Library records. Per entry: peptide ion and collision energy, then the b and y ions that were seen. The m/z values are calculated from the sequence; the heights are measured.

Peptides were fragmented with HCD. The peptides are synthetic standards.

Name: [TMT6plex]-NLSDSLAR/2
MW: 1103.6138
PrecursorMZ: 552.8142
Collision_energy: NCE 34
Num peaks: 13
175.119 52 y(1)
246.156 3 y(2)
344.213 19 b(1)
359.240 2 y(3)
446.272 100 y(4)
457.297 11 b(2)
561.299 2 y(5)
648.331 11 y(6)
659.356 76 b(4)
746.388 29 b(5)
761.415 11 y(7)
859.472 23 b(6)
930.509 19 b(7)

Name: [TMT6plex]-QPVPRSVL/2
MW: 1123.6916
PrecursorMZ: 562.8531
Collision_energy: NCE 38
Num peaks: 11
132.102 4 y(1)
231.170 8 y(2)
358.229 100 b(1)
404.256 28 b(5) 2+
447.772 13 b(6) 2+
455.282 7 b(2)
474.303 2 y(4)
497.306 10 b(7) 2+
571.356 21 y(5)
670.425 3 y(6)
767.477 92 y(7)

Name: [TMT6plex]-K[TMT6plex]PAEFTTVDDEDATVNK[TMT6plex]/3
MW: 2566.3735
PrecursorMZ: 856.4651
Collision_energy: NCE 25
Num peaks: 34
294.218 10 b(1) 2+
376.276 22 y(1)
378.263 2 b(3) 2+
442.784 12 b(4) 2+
490.319 88 y(2)
516.318 12 b(5) 2+
566.842 27 b(6) 2+
587.428 20 b(1)
589.387 49 y(3)
617.366 47 b(7) 2+
666.900 65 b(8) 2+
690.435 63 y(4)
724.414 80 b(9) 2+
761.472 45 y(5)
781.927 63 b(10) 2+
842.417 8 y(13) 2+
846.448 53 b(11) 2+
876.499 37 y(6)
884.561 6 b(4)
903.962 100 b(12) 2+
939.480 92 b(13) 2+
990.004 71 b(14) 2+
990.984 16 y(16) 2+
1005.541 29 y(7)
1039.538 47 b(15) 2+
1096.560 20 b(16) 2+
1120.568 29 y(8)
1132.677 6 b(6)
1233.724 4 b(7)
1235.595 45 y(9)
1332.793 4 b(8)
1334.664 8 y(10)
1435.711 6 y(11)
1536.759 4 y(12)